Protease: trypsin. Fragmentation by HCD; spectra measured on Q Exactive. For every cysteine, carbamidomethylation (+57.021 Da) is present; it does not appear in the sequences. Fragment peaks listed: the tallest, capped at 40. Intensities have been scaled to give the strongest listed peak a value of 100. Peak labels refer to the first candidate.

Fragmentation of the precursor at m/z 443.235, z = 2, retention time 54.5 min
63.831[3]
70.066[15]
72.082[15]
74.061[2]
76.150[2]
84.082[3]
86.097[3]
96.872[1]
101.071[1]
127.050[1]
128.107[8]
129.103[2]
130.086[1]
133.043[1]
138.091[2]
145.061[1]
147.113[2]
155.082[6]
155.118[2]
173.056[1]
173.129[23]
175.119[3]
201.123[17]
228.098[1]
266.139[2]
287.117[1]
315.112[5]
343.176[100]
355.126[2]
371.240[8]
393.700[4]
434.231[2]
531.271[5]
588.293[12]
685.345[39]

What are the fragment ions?
ion	m/z
y6++	343.176
y6+	685.345
a2+	173.129
b2+	201.123
immonium V	72.082
immonium P	70.066
y5+	588.293
y3+	371.240
PG internal	155.082
y4+	531.271
PGC internal	315.112
y7++	393.700
y1+	175.119
y4++	266.139
immonium T	74.061
precursor-H2O++	434.231
immonium C(cam)	133.043

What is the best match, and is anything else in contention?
{"VTPGCPVR": "firm, 99%"}